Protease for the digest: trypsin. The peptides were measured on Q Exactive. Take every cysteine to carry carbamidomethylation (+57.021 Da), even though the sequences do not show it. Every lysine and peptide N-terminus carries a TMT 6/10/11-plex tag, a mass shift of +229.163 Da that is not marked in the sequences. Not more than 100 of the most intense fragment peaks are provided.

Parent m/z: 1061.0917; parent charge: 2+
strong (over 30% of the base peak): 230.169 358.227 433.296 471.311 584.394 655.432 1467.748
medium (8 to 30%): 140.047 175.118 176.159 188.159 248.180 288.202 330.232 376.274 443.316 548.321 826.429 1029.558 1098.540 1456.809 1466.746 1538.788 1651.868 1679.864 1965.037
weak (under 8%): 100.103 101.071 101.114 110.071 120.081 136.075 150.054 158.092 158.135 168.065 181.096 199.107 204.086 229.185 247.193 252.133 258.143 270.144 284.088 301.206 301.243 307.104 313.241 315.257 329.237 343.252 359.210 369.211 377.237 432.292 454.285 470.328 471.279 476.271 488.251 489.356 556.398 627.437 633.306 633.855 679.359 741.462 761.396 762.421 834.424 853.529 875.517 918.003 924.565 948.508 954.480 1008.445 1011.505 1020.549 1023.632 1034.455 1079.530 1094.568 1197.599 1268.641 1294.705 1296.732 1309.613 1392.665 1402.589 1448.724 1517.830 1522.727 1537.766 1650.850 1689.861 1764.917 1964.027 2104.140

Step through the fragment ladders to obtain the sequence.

The neutral mass calculated from the precursor m/z 1061.0917 and charge 2+ is 2120.169 Da.

y series (read from the C-terminus; start 19.018, water plus a proton):
y1 376.274: +357.256 = K(+229.16)
y2 433.296: +57.022 = G
y3 548.321: +115.025 = D
y4 679.359: +131.038 = M
y5 826.429: +147.070 = F
y6 954.480: +128.051 = Q
y7 1011.505: +57.025 = G
y8 1098.540: +87.035 = S
y9 1197.599: +99.059 = V
y10 1268.641: +71.042 = A
y12 1466.746: +198.105 = a gap that fits P + T (order open)
y13 1537.766: +71.020 = A
y14 1650.850: +113.084 = L/I
What remains between the final y ion and the whole peptide (MH+)? 470.33 = a gap of unknown composition

b series, reading in from the N-terminus, initial value a proton (1.007):
b1 358.227: +357.220 = Q with the terminal +229.16
b2 471.311: +113.084 = L/I
b3 584.394: +113.083 = L/I
b4 655.432: +71.038 = A
b6 853.529: +198.097 = a gap that fits P + T (order open)
b7 924.565: +71.036 = A
b8 1023.632: +99.067 = V

Reading, N- to C-terminus: QLLA<gap 198.097>AVSGQFMDGK (unresolved stretches are given as masses). Read L as L or I.

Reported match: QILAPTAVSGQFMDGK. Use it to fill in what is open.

PT accounts for the 198.097 gap (calc. 198.100).
Calculated mass 2120.171 Da; observed 2120.169 Da.

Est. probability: 99%
Fragment ions: 101.071 -> imm. Q; 120.081 -> imm. F; 181.096 -> PT-H2O internal; 199.107 -> PT internal; 230.169 -> tag ion; 252.133 -> APT-H2O internal; 258.143 -> AVS internal; 270.144 -> APT internal; 330.232 -> a1; 358.227 -> b1; 369.211 -> PTAV internal; 376.274 -> y1; 433.296 -> y2; 443.316 -> a2; 454.285 -> b2-NH3; 471.311 -> b2; 548.321 -> y3; 556.398 -> a3; 584.394 -> b3; 627.437 -> a4; 655.432 -> b4; 679.359 -> y4; 826.429 -> y5; 853.529 -> b6; 924.565 -> b7; 954.480 -> y6; 1011.505 -> y7; 1023.632 -> b8; 1098.540 -> y8; 1197.599 -> y9; 1268.641 -> y10; 1448.724 -> y12-H2O; 1466.746 -> y12; 1537.766 -> y13; 1650.850 -> y14